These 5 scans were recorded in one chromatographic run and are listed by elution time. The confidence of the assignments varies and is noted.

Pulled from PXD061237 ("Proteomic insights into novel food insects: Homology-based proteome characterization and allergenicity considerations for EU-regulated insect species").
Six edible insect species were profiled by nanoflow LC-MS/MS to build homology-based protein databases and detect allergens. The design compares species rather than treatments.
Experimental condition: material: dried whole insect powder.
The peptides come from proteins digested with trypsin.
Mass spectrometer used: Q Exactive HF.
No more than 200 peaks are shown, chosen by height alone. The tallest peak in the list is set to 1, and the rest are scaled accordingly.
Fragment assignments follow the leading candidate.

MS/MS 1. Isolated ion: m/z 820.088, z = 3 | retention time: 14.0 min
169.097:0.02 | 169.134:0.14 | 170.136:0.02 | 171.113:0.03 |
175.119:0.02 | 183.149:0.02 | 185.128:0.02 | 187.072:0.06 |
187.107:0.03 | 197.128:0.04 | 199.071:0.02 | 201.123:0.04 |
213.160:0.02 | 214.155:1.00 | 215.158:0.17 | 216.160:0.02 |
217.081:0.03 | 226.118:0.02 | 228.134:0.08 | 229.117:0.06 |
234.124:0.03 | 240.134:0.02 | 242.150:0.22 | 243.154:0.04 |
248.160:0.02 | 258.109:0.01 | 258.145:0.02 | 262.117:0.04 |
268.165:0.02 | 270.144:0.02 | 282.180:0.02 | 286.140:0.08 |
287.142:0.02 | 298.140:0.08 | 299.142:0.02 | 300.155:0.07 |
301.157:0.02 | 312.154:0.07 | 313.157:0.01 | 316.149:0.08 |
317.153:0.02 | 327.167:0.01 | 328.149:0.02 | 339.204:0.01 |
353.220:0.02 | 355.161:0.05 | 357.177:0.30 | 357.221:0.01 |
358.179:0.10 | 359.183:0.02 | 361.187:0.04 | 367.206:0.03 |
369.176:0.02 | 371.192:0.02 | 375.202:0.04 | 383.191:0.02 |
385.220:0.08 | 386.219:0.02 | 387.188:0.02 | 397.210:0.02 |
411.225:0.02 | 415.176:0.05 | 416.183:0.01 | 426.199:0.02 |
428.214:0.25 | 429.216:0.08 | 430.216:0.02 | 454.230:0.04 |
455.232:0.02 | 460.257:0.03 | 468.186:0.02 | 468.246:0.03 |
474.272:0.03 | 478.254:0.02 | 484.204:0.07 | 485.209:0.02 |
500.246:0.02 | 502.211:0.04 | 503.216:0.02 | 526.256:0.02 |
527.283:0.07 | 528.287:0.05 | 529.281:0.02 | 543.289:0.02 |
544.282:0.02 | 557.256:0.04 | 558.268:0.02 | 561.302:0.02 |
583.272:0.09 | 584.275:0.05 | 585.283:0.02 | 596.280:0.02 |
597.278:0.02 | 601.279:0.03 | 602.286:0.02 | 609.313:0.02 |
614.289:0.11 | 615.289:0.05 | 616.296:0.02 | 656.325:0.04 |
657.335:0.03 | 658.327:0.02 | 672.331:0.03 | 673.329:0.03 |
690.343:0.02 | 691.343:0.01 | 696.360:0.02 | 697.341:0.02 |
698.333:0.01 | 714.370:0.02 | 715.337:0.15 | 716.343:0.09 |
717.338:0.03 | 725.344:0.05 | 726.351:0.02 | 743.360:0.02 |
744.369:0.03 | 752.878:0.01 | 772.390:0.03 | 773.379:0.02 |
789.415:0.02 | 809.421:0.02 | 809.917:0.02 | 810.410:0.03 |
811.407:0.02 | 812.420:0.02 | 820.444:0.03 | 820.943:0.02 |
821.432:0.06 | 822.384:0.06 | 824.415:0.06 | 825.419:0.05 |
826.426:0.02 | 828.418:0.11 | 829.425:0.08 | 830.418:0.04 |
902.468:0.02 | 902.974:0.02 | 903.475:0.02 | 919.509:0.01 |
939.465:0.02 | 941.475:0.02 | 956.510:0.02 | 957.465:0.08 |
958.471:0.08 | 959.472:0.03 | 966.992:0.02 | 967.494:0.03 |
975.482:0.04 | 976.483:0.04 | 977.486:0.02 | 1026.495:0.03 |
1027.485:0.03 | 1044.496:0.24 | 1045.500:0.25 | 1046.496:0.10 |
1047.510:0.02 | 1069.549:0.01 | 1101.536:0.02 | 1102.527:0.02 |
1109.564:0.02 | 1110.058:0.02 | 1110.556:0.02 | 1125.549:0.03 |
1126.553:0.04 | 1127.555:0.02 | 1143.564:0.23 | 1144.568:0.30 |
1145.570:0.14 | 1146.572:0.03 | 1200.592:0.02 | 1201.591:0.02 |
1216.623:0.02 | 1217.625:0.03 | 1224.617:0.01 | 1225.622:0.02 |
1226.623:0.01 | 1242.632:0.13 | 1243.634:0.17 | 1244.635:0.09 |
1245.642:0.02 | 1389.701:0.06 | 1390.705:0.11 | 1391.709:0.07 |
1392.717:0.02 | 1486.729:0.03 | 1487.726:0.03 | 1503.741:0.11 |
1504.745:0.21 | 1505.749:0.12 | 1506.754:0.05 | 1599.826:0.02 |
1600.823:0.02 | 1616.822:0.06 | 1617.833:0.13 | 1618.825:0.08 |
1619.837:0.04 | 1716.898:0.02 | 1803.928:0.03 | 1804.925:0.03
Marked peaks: 248.16 is y_2 +TK, 385.22 is y_3 +H, 500.25 is y_4 +D, 614.29 is y_6 +GG, 715.34 is y_7 +T, 828.42 is y_8 +I, 957.47 is y_9 +E, 1044.50 is y_10 +S, 1143.56 is y_11 +V, 1242.63 is y_12 +V, 1389.70 is y_13 +F, 1503.74 is y_14 +N, 1616.82 is y_15 +I, 242.15 is b_2 +[Carbamidomethyl]-AI, 357.18 is b_3 +D, 428.21 is b_4 +A, 527.28 is b_5 +V, 656.33 is b_6 +E, 743.36 is b_7 +S, 1069.55 is b_10 +VIN, 1216.62 is b_11 +F, 367.21 is y_3-18, 596.28 is y_6-18, 810.41 is y_8-18, 1125.55 is y_11-18, 1224.62 is y_12-18, 1486.73 is y_14-17, 725.34 is b_7-18, 824.42 is b_8-18, 214.16 is a_2, 169.10 is SV-18 internal, 171.11 is AV internal, 187.07 is DA internal, 187.11 is SV internal, 199.07 is ES-18 internal, 201.12 is ID-28 internal, 213.16 is VI internal, 217.08 is ES internal, 228.13 is IN internal, 229.12 is ID internal, 234.12 is NF-28 internal, 262.12 is NF internal, 286.14 is DAV internal, 298.14 is VES-18 internal, 300.16 is IDA internal, 316.15 is VES internal, 361.19 is NFV internal, 375.20 is INF internal, 387.19 is AVES internal, 460.26 is NFVV internal, 474.27 is VINF internal, 215.16 is a_2 M+1, 216.16 is a_2 M+2, 243.15 is b_2 M+1, 287.14 is DAV internal M+1, 299.14 is VES-18 internal M+1, 301.16 is IDA internal M+1, 317.15 is VES internal M+1, 358.18 is b_3 M+1, 359.18 is b_3 M+2, 386.22 is y_3 M+1, 429.22 is b_4 M+1, 430.22 is b_4 M+2, 528.29 is b_5 M+1, 615.29 is y_6 M+1, 616.30 is y_6 M+2, 716.34 is y_7 M+1, 726.35 is b_7-18 M+1, 811.41 is y_8-18 M+1, 825.42 is b_8-18 M+1, 826.43 is b_8-18 M+2, 829.43 is y_8 M+1, 958.47 is y_9 M+1, 959.47 is y_9 M+2, 1045.50 is y_10 M+1, 1046.50 is y_10 M+2, 1126.55 is y_11-18 M+1, 1127.56 is y_11-18 M+2, 1144.57 is y_11 M+1, 1145.57 is y_11 M+2, 1146.57 is y_11 M+3, 1243.63 is y_12 M+1, 1244.64 is y_12 M+2, 1245.64 is y_12 M+3, 1487.73 is y_14-17 M+1
Peptide call: [Carbamidomethyl]-AIDAVESVINFVVSEITGGDHTK [0.75]

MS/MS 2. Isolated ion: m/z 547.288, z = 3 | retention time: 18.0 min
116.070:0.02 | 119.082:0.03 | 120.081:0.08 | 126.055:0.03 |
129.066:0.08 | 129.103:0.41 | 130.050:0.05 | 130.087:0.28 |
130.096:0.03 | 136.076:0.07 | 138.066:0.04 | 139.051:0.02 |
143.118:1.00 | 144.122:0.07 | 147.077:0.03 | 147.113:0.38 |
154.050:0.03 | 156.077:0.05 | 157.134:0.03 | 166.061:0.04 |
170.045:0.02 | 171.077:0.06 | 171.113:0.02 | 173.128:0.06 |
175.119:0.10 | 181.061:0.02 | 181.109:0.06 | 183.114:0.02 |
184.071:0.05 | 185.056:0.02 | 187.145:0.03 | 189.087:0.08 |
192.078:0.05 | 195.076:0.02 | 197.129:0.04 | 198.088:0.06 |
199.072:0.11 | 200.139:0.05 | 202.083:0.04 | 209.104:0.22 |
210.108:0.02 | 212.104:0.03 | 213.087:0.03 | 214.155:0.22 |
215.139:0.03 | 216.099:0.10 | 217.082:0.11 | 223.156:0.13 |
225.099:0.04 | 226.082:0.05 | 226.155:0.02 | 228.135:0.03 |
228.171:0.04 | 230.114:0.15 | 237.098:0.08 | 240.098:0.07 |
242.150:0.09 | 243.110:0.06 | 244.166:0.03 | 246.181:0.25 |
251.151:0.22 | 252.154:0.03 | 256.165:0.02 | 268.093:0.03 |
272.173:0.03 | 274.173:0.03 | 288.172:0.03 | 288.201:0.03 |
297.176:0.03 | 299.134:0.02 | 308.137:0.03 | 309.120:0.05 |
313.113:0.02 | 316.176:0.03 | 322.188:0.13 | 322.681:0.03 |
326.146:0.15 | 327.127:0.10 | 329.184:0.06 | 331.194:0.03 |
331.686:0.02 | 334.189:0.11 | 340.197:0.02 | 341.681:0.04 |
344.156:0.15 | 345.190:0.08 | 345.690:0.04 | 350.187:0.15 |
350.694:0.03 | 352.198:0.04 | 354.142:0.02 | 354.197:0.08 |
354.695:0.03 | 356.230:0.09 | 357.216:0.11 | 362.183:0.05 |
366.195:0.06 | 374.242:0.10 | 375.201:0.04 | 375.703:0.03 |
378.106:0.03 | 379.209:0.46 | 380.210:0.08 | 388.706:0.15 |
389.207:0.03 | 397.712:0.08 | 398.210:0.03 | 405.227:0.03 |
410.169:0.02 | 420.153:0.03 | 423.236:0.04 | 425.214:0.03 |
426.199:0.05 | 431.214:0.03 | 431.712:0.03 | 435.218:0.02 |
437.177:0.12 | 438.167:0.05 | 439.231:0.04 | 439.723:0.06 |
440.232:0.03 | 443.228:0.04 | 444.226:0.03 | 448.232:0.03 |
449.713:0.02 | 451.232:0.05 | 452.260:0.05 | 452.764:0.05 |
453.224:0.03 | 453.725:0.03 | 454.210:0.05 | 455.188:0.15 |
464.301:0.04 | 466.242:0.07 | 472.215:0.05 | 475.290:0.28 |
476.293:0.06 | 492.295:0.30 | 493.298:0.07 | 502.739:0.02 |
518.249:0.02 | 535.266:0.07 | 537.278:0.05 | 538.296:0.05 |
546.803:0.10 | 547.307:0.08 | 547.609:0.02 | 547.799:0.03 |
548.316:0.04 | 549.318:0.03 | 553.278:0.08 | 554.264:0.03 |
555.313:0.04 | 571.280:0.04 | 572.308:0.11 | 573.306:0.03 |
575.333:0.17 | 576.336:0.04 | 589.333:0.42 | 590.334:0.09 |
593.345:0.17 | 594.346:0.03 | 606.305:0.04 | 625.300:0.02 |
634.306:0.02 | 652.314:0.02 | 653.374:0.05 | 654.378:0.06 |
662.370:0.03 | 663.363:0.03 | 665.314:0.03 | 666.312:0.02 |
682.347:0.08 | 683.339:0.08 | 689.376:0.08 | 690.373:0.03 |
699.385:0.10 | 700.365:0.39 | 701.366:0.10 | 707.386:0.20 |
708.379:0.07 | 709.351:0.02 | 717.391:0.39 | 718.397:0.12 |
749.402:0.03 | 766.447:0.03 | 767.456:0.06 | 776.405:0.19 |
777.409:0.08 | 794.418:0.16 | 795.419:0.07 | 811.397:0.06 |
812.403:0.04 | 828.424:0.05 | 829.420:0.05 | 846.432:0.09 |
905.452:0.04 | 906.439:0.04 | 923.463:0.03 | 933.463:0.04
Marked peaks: 147.11 is y_1 +K, 246.18 is y_2 +V, 374.24 is y_3 +Q, 475.29 is y_4 +T, 589.33 is y_5 +N, 717.39 is y_6 +Q, 846.43 is y_7 +E, 933.46 is y_8 +S, 171.11 is b_1 +[Carbamidomethyl]-L, 242.15 is b_2 +A, 379.21 is b_3 +H, 492.30 is b_4 +L, 593.35 is b_5 +T, 297.18 is b_5^2+, 707.39 is b_6 +N, 354.20 is b_6^2+, 794.42 is b_7 +S, 397.71 is b_7^2+, 923.46 is b_8 +E, 129.10 is y_1-18, 130.09 is y_1-17, 228.17 is y_2-18, 356.23 is y_3-18, 357.22 is y_3-17, 572.31 is y_5-17, 699.39 is y_6-18, 700.37 is y_6-17, 828.42 is y_7-18, 575.33 is b_5-18, 288.17 is b_5-18^2+, 689.38 is b_6-18, 345.19 is b_6-18^2+, 776.41 is b_7-18, 388.71 is b_7-18^2+, 905.45 is b_8-18, 906.44 is b_8-17, 625.30 is b_11-17^2+, 143.12 is a_1, 214.16 is a_2, 464.30 is a_4, 181.11 is AH-28 internal, 184.07 is NS-18 internal, 187.15 is LT-28 internal, 189.09 is SE-28 internal, 197.13 is LT-18 internal, 198.09 is TN-18 internal, 199.07 is SE-18 internal, 200.14 is QV-28 internal, 202.08 is NS internal, 209.10 is AH internal, 212.10 is TQ-18 internal, 215.14 is LT internal, 216.10 is TN internal, 217.08 is SE internal, 223.16 is HL-28 internal, 228.14 is QV internal, 230.11 is TQ internal, 243.11 is QN internal, 251.15 is HL internal, 322.19 is AHL internal, 326.15 is QNT-18 internal, 329.18 is LTN internal, 334.19 is HLT-18 internal, 344.16 is QNT internal, 352.20 is HLT internal, 423.24 is AHLT internal, 443.23 is NTQV internal, 466.24 is HLTN internal, 472.22 is QNTQ internal, 144.12 is a_1 M+1, 210.11 is AH internal M+1, 252.15 is HL internal M+1, 345.69 is b_6-18^2+ M+1, 354.70 is b_6^2+ M+1, 380.21 is b_3 M+1, 389.21 is b_7-18^2+ M+1, 476.29 is y_4 M+1, 493.30 is b_4 M+1, 576.34 is b_5-18 M+1, 590.33 is y_5 M+1, 594.35 is b_5 M+1, 690.37 is b_6-18 M+1, 701.37 is y_6-17 M+1, 718.40 is y_6 M+1, 777.41 is b_7-18 M+1, 795.42 is b_7 M+1
Peptide call: [Carbamidomethyl]-LAHLTNSEQNTQVK [0.65] / LAH[Carbamidomethyl]LTNSEQNTQVK [0.05]
The doubt is over which residue is modified.

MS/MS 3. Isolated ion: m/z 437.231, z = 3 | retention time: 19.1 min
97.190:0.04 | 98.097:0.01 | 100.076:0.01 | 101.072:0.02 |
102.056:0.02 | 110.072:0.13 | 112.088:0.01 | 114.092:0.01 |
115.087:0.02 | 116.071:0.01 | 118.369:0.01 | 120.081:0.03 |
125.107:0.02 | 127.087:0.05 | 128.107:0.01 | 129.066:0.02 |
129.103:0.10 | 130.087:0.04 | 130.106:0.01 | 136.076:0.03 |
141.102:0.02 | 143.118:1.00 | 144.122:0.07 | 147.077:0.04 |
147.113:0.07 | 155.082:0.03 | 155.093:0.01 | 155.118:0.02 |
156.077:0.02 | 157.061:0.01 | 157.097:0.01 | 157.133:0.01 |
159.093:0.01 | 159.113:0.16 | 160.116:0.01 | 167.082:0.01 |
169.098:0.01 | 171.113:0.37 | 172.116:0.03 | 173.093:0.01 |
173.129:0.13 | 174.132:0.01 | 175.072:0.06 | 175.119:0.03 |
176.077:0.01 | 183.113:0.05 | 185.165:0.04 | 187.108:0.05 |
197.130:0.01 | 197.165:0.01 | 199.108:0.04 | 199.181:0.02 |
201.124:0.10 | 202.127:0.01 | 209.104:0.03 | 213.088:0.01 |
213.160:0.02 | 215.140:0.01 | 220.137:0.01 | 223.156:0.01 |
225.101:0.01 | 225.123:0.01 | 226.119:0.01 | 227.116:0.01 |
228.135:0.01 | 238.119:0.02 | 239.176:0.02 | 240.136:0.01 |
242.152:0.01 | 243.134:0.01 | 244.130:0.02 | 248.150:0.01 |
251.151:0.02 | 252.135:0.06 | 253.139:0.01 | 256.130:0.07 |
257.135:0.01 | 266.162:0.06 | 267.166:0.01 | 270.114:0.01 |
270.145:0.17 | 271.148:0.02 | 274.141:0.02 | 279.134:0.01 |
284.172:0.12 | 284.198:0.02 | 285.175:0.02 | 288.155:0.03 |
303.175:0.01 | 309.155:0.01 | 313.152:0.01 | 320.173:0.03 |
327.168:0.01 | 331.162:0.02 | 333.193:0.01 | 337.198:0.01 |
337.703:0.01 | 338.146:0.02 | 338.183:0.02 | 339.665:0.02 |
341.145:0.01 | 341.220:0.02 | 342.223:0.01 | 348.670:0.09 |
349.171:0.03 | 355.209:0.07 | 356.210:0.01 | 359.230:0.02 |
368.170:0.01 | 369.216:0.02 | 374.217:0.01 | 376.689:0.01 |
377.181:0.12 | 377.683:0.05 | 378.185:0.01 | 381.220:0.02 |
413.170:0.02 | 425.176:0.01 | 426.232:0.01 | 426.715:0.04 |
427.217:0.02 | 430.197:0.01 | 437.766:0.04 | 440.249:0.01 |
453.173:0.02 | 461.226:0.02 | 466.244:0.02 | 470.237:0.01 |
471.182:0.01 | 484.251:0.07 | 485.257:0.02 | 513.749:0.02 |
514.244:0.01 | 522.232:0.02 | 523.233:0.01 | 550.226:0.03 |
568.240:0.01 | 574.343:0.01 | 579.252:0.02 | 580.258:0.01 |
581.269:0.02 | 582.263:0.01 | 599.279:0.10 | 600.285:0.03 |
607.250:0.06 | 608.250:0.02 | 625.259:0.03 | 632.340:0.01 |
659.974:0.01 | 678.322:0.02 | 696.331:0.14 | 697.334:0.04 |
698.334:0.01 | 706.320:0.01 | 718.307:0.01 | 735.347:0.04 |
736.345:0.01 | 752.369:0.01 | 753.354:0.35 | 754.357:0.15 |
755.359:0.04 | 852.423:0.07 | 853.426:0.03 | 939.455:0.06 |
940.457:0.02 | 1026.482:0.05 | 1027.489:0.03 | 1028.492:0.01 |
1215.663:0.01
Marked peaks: 147.11 is y_1 +K, 284.17 is y_2 +H, 355.21 is y_3 +A, 484.25 is y_4 +E, 599.28 is y_5 +N[Deamidated], 696.33 is y_6 +P, 348.67 is y_6^2+, 753.35 is y_7 +G, 377.18 is y_7^2+, 852.42 is y_8 +V, 426.72 is y_8^2+, 939.46 is y_9 +S, 1026.48 is y_10 +S, 513.75 is y_10^2+, 171.11 is b_2 +AV, 284.20 is b_3 +L, 129.10 is y_1-18, 130.09 is y_1-17, 266.16 is y_2-18, 337.20 is y_3-18, 338.18 is y_3-17, 466.24 is y_4-18, 581.27 is y_5-18, 678.32 is y_6-18, 339.67 is y_6-18^2+, 735.35 is y_7-18, 461.23 is y_9-18^2+, 440.25 is b_5-18, 143.12 is a_2, 127.09 is GP-28 internal, 147.08 is SS-28 internal, 155.08 is GP internal, 157.06 is SS-18 internal, 157.10 is VG internal, 159.11 is SV-28 internal, 169.10 is SV-18 internal, 173.13 is LS-28 internal, 175.07 is SS internal, 183.11 is LS-18 internal, 185.17 is VL-28 internal, 187.11 is SV internal, 201.12 is LS internal, 209.10 is AH internal, 213.09 is PN[Deamidated] internal, 213.16 is VL internal, 226.12 is SVG-18 internal, 244.13 is SVG internal, 256.13 is SSV-18 internal, 270.15 is LSS-18 internal, 274.14 is SSV internal, 288.16 is LSS internal, 331.16 is SSVG internal, 338.15 is EAH internal, 413.17 is PN[Deamidated]EA internal, 453.17 is N[Deamidated]EAH internal, 550.23 is PN[Deamidated]EAH internal, 102.06 is imm. E, 110.07 is imm. H, 130.11 is y_1-18 M+1, 144.12 is a_2 M+1, 160.12 is SV-28 internal M+1, 172.12 is b_2 M+1, 174.13 is LS-28 internal M+1, 176.08 is SS internal M+1, 202.13 is LS internal M+1, 257.14 is SSV-18 internal M+1, 267.17 is y_2-18 M+1, 271.15 is LSS-18 internal M+1, 285.18 is y_2 M+1, 349.17 is y_6^2+ M+1, 356.21 is y_3 M+1, 377.68 is y_7^2+ M+1, 378.19 is y_7^2+ M+2, 427.22 is y_8^2+ M+1, 485.26 is y_4 M+1, 600.29 is y_5 M+1, 697.33 is y_6 M+1, 698.33 is y_6 M+2, 736.35 is y_7-18 M+1, 754.36 is y_7 M+1, 755.36 is y_7 M+2, 853.43 is y_8 M+1, 940.46 is y_9 M+1, 1027.49 is y_10 M+1, 1028.49 is y_10 M+2
Peptide call: AVLSSVGPN[Deamidated]EAHK [0.99]
Mods: deamidation on N9
Cleavages seen: 11 of 12

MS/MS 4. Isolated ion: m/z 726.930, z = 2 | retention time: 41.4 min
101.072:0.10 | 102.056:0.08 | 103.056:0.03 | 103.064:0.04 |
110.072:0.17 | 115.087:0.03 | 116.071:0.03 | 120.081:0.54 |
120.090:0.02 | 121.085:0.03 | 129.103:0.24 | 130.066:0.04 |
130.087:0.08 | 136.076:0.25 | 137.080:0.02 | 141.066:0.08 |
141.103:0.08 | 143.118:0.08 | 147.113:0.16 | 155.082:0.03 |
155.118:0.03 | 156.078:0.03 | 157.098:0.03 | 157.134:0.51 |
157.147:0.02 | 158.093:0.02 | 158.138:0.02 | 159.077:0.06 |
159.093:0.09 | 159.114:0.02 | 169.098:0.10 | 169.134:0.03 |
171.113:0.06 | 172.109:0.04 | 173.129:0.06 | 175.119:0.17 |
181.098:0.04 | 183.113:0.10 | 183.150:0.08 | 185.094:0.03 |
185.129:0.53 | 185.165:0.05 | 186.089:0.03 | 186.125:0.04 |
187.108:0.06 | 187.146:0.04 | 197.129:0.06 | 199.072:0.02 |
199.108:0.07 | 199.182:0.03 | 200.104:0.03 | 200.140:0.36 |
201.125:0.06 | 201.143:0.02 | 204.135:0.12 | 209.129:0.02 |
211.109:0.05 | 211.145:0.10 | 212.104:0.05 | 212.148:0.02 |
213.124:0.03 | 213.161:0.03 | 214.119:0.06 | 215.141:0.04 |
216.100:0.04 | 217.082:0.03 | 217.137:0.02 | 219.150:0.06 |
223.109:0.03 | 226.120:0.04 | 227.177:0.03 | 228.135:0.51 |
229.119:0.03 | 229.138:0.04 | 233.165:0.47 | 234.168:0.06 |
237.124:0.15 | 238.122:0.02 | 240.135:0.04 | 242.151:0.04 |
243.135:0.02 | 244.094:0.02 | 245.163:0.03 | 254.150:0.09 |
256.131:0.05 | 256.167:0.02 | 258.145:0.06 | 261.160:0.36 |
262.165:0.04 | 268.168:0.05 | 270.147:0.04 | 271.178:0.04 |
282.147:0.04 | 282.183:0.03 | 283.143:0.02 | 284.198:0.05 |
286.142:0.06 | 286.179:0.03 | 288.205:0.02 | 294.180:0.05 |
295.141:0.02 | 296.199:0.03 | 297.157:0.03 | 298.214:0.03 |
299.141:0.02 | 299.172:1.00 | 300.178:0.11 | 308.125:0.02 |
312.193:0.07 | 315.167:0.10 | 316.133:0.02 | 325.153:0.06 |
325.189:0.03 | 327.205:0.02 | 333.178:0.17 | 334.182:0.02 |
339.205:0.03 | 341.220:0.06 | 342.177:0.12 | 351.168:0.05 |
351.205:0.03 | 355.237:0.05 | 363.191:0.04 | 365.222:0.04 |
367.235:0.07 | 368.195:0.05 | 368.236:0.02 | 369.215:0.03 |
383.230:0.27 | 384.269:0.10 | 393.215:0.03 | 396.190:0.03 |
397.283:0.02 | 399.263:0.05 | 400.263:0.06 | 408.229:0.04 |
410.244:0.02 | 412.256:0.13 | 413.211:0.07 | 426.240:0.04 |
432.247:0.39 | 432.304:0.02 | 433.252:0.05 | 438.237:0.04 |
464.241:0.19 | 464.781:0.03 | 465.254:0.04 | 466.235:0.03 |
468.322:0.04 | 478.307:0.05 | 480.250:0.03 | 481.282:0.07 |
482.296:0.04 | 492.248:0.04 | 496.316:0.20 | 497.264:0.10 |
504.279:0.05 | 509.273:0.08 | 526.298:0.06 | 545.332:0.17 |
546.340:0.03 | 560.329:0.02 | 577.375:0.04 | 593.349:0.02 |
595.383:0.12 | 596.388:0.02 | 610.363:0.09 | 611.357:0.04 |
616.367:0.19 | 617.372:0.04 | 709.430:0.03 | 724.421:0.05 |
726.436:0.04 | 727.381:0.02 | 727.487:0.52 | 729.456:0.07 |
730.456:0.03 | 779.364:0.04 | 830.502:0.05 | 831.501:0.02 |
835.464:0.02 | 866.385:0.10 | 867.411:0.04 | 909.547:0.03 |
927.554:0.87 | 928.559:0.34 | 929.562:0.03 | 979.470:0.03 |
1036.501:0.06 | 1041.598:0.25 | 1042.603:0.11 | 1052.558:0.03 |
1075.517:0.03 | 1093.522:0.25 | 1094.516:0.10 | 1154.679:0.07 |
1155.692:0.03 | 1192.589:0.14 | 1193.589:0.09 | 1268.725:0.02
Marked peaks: 147.11 is y_1 +K, 333.18 is y_2 +E[Carbamidomethyl], 432.25 is y_3 +V, 545.33 is y_4 +I, 616.37 is y_5 +A, 729.46 is y_6 +L, 830.50 is y_7 +T, 927.55 is y_8 +P, 1041.60 is y_9 +N, 1154.68 is y_10 +L, 1268.73 is y_11 +N, 185.13 is b_2 +AL, 299.17 is b_3 +N, 412.26 is b_4 +L, 526.30 is b_5 +N, 129.10 is y_1-18, 130.09 is y_1-17, 315.17 is y_2-18, 909.55 is y_8-18, 282.15 is b_3-17, 509.27 is b_5-17, 157.13 is a_2, 271.18 is a_3, 268.17 is TLA-18 internal, 284.20 is AIV internal, 286.18 is TLA internal, 294.18 is PTL-18 internal, 298.21 is LAI internal, 312.19 is PTL internal, 325.19 is LNP internal, 341.22 is LNL internal, 342.18 is NLN internal, 383.23 is PTLA internal, 397.28 is LAIV internal, 399.26 is TLAI internal, 426.24 is LNPT internal, 496.32 is PTLAI internal, 595.38 is PTLAIV internal, 158.14 is a_2 M+1, 300.18 is b_3 M+1, 334.18 is y_2 M+1, 433.25 is y_3 M+1, 546.34 is y_4 M+1, 596.39 is PTLAIV internal M+1, 617.37 is y_5 M+1, 730.46 is y_6 M+1, 831.50 is y_7 M+1, 928.56 is y_8 M+1, 929.56 is y_8 M+2, 1042.60 is y_9 M+1, 1155.69 is y_10 M+1
Peptide call: ALNLNPTLAIVE[Carbamidomethyl]K [0.75]

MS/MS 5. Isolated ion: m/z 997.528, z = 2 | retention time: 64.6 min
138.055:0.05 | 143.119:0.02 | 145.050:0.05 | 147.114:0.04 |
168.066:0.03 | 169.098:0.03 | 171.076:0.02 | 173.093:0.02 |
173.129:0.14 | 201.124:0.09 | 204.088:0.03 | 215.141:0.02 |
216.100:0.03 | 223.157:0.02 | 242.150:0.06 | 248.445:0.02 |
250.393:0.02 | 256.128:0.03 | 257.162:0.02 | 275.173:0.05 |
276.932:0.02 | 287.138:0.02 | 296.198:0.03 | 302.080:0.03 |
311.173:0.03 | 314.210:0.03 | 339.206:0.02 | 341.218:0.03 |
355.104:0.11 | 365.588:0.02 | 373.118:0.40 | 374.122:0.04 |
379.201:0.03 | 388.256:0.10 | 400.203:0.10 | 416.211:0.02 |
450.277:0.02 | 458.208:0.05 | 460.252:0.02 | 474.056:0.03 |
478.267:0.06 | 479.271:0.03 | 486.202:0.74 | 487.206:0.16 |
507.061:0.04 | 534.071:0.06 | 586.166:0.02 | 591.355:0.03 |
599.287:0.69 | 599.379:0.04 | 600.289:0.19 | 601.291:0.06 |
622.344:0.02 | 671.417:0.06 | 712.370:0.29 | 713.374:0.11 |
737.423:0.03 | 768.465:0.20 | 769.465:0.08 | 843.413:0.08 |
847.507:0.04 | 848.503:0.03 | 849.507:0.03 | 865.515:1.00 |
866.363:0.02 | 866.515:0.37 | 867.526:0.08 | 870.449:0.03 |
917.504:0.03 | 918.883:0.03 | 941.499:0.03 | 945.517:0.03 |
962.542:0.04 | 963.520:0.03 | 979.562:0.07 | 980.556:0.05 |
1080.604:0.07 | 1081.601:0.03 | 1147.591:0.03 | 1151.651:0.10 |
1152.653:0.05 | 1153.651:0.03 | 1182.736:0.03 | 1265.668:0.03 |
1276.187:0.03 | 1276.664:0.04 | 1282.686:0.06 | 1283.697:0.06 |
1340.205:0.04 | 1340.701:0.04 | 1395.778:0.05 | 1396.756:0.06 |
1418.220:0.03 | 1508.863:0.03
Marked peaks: 147.11 is y_1 +K, 275.17 is y_2 +Q, 388.26 is y_3 +L, 671.42 is y_6 +PSV, 768.47 is y_7 +P, 865.52 is y_8 +P, 979.56 is y_9 +N, 1080.60 is y_10 +T, 1151.65 is y_11 +A, 1282.69 is y_12 +M, 1395.78 is y_13 +L, 1508.86 is y_14 +L, 302.08 is b_3 +C[Pyro-carbamidomethyl]AS, 373.12 is b_4 +A, 486.20 is b_5 +L, 599.29 is b_6 +L, 712.37 is b_7 +L, 843.41 is b_8 +M, 257.16 is y_2-18, 847.51 is y_8-18, 962.54 is y_9-17, 1265.67 is y_12-17, 917.50 is y_18-17^2+, 355.10 is b_4-18, 458.21 is a_5, 173.09 is AT internal, 216.10 is TN internal, 242.15 is LQ internal, 287.14 is ATN internal, 341.22 is VLQ internal, 379.20 is PPPS internal, 478.27 is PPPSV internal, 591.36 is PPPSVL internal, 374.12 is b_4 M+1, 479.27 is PPPSV internal M+1, 487.21 is b_5 M+1, 600.29 is b_6 M+1, 601.29 is b_6 M+2, 713.37 is b_7 M+1, 769.47 is y_7 M+1, 848.50 is y_8-18 M+1, 849.51 is y_8-18 M+2, 866.52 is y_8 M+1, 867.53 is y_8 M+2, 1081.60 is y_10 M+1, 1152.65 is y_11 M+1, 1153.65 is y_11 M+2, 1283.70 is y_12 M+1
Peptide call: C[Pyro-carbamidomethyl]ASALLLMATNPPPSVLQK [0.70]